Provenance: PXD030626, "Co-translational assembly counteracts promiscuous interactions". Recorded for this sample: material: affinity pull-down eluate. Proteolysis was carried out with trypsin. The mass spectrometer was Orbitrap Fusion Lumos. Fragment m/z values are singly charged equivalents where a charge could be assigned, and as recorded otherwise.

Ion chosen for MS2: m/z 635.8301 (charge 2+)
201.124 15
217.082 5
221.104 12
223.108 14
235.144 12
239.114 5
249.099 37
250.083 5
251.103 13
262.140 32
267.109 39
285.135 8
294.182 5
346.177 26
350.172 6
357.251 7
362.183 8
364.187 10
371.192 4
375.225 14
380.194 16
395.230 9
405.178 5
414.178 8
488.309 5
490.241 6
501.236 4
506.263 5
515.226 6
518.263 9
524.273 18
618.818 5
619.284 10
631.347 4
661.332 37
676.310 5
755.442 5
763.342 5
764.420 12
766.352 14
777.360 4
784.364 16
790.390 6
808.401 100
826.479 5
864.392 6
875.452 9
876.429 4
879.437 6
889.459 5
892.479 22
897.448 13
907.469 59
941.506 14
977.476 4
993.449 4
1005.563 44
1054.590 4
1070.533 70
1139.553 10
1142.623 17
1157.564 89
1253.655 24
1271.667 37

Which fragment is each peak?
y(2) = 294.182; y(3) = 395.230; y(4) = 524.273; y(5) = 661.332; y(6) = 808.401; y(7) = 907.469; y(8) = 1070.533; y(9) = 1157.564; b(2) = 201.124; b(3) = 364.187; b(7) = 876.429; b(8) = 977.476; y(4)-H2O = 506.263; y(6)-H2O = 790.390; y(7)-H2O = 889.459; y(9)-H2O = 1139.553; b(3)-H2O = 346.177; SY-CO internal = 223.108; HE-CO internal = 239.114; HE-H2O internal = 249.099; SY internal = 251.103; HE internal = 267.109; FH internal = 285.135; SYV internal = 350.172; FHE internal = 414.178; FHET internal = 515.226

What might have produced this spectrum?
{"ISYVFHETFK": "99%"}

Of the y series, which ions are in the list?
y2, y3, y4, y5, y6, y7, y8 and y9.

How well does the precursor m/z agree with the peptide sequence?
From the calculated m/z, 635.8270, an error of +4.9 ppm follows.